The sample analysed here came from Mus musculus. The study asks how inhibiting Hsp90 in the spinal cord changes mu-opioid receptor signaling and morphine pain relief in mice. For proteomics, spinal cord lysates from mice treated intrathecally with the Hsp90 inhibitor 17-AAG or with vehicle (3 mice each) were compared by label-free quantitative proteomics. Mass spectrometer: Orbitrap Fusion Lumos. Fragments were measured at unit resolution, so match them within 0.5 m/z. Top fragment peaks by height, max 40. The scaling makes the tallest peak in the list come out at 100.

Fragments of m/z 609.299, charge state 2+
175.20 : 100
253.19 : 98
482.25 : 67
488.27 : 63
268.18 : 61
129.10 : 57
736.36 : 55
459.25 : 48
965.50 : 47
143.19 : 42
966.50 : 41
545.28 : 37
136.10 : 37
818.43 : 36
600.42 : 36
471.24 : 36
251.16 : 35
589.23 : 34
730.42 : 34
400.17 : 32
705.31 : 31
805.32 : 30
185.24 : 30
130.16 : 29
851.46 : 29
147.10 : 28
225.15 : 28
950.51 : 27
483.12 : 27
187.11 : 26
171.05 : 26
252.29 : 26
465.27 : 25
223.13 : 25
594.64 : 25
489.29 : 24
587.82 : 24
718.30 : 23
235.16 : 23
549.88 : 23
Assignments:
mz,ion
175.20,y1
482.25,b4
488.27,y4
268.18,b2
736.36,y6
600.42,precursor-18^2+
251.16,b2-17
589.23,y5
730.42,b6
851.46,y7
950.51,y8
483.12,b4 iso1
465.27,b4-17
489.29,y4 iso1
718.30,y6-18
Putative peptide: (-nh3)-QRVDFTPSER, probability 0.99
Formula: C52H80N16O18 | Calculated monoisotopic mass: 1216.5836 Da | Intensity explained: 42% | Bond coverage: 6 of 9 | Protein: Vacuolar protein sorting-associated protein 18 homolog (Vps18, Q8R307) | Taxon: Mus musculus | Precursor neutral mass: 1216.583 Da | Order not shown by the fragments: Q1-R2, P7-E9